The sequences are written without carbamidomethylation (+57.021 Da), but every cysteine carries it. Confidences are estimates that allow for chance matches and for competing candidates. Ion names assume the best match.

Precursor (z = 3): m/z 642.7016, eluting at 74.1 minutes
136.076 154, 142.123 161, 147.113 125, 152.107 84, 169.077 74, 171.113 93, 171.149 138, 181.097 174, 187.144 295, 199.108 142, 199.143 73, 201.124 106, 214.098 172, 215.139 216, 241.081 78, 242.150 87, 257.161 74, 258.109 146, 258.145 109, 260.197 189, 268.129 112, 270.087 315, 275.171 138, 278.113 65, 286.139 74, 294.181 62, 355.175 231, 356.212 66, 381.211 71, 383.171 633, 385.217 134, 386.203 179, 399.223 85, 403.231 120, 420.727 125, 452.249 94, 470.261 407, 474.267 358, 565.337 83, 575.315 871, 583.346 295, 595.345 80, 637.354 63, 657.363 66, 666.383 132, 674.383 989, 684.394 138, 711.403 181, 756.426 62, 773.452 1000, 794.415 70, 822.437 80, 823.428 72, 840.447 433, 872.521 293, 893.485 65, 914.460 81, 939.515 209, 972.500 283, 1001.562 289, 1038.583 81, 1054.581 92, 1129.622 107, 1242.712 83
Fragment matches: y(1) +K (147.113), y(2) +Q (275.171), y(3) +Q (403.231), y(4) +A (474.267), y(5) +T (575.315), y(6) +V (674.383), y(7) +V (773.452), y(8) +V (872.521), y(9) +E (1001.562), y(10) +Q (1129.622), y(11) +L (1242.712), b(2) +LT (215.139), b(7) (684.394), b(10) +LQE (1054.581), y(2)-H2O (257.161), y(2)-NH3 (258.145), y(3)-H2O (385.217), y(3)-NH3 (386.203), y(7)-NH3 (756.426), b(3)-H2O (294.181), b(6)-H2O (595.345), b(7)-H2O (666.383), a(2) (187.144), internal TP-CO (171.113), internal VV-CO (171.149), internal TP-H2O (181.097), internal TP (199.108), internal VV (199.143), internal SL (201.124), internal LQ (242.150), internal QE (258.109), internal PTS-H2O (268.129), internal PTS (286.139), internal PTSL (399.223), internal LQEV (470.261), internal PTSLAL (583.346)
Putative peptide: LTPTSLALQEVVVTAQQK
P(correct): 0.99
Calculated monoisotopic mass: 1925.0833 Da; Precursor error: -0.2 ppm; Explained intensity: 65%; From protein: Putative outer membrane receptor (PBR_0299, D8E075); Residues: 90-107; Neutral mass: 1925.083 Da

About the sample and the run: The analysed material came from Segatella baroniae B14. Experimental condition: strain: B14; material: cells; medium: M2-B. enzyme=trypsin. The measurements used Q Exactive HF as the mass spectrometer and HCD for fragmentation.